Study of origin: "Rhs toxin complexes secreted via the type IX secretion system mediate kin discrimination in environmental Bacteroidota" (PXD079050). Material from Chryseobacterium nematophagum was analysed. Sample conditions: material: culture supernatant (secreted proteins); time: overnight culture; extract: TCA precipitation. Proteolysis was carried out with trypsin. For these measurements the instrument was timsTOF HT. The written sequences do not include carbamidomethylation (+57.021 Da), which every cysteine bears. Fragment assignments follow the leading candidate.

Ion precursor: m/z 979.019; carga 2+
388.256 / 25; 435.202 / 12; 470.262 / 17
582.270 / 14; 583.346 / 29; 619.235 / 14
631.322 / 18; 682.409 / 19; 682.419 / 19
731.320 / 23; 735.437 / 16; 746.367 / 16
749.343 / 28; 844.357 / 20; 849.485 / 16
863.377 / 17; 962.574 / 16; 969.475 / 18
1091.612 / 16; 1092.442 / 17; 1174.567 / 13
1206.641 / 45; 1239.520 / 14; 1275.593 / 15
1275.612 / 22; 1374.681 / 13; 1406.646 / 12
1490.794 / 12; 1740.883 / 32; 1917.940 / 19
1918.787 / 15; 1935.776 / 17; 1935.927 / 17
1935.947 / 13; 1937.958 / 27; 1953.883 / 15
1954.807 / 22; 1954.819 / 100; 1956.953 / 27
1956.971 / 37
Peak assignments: 583.346: b5, 1275.612: y12, 682.409: b6, 470.262: b4, 746.367: y7, 1174.567: y11, 1374.681: y13
Proposed peptide: DLLQLVTTNNVNALEN(+0.98)GK (tentative, 60%); or DLLQLVTTNNVN(+0.98)ALENGK (speculative, 15%); or another sequence or form (speculative, 25%)
Same sequence; the site is what is uncertain.
Neutral mass: 1956.023 Da